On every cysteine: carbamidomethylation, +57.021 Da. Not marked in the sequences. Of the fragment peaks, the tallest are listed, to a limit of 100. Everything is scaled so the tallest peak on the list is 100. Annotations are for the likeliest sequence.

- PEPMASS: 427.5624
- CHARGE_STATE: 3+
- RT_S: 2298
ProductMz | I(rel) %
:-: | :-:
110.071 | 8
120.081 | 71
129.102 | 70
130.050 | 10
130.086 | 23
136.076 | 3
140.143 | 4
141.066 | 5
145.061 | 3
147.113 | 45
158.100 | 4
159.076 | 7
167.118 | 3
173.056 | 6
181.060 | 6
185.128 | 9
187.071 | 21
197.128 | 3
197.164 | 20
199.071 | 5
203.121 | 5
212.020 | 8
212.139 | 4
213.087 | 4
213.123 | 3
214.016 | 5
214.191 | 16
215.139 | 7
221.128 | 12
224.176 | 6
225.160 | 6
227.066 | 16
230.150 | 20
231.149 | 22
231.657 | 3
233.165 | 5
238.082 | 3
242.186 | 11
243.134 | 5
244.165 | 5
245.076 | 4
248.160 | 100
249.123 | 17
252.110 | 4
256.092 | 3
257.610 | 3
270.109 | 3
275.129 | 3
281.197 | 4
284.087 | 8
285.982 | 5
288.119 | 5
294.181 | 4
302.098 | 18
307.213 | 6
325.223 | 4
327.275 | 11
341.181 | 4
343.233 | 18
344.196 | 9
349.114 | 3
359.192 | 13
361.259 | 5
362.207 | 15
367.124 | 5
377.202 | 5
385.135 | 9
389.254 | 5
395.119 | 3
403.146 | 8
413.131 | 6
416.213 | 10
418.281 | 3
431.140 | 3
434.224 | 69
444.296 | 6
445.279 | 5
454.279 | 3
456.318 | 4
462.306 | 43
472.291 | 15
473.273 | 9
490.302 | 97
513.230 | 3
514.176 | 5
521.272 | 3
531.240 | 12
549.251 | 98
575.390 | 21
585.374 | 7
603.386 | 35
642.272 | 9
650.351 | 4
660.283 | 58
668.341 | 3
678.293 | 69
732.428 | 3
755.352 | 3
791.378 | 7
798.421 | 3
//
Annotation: 147.11 -> y1 +K; 248.16 -> y2 +T; 377.20 -> y3 +E; 434.22 -> y4 +G; 549.25 -> y5 +D; 275.13 -> y5 2+; 678.29 -> y6 +E; 791.38 -> y7 +L; 242.19 -> b2 +KI; 343.23 -> b3 +T; 490.30 -> b4 +F; 603.39 -> b5 +L; 732.43 -> b6 +E; 129.10 -> y1-H2O; 130.09 -> y1-NH3; 230.15 -> y2-H2O; 359.19 -> y3-H2O; 416.21 -> y4-H2O; 531.24 -> y5-H2O; 660.28 -> y6-H2O; 224.18 -> b2-H2O; 225.16 -> b2-NH3; 325.22 -> b3-H2O; 472.29 -> b4-H2O; 473.27 -> b4-NH3; 585.37 -> b5-H2O; 214.19 -> a2; 462.31 -> a4; 575.39 -> a5; 145.06 -> int. DG-CO; 159.08 -> int. GE-CO; 173.06 -> int. DG; 187.07 -> int. GE; 197.13 -> int. IT-H2O; 215.14 -> int. IT; 221.13 -> int. TF-CO; 227.07 -> int. ED-H2O; 243.13 -> int. LE; 245.08 -> int. ED; 249.12 -> int. TF; 270.11 -> int. GET-H2O; 284.09 -> int. EDG-H2O; 288.12 -> int. GET; 302.10 -> int. EDG; 344.20 -> int. ITF-H2O; 362.21 -> int. ITF; 403.15 -> int. DGET; 431.14 -> int. EDGE; 120.08 -> imm(F)
Best candidate: KITFLEDGETK
Posterior probability: 99%
Formula: C57H93N13O20
Monoisotopic mass: 1279.6660 Da
Bond coverage: 9 of 10
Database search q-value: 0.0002

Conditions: Conditions of this sample: organism: Glycine max; material: soybean protein isolate; extract: alkaline extraction, acid precipitation, soluble at pH 7.2, ultrafiltration 3 kDa. Digested with trypsin. Peptides were fragmented with HCD and the spectra were recorded on Orbitrap Exploris 480.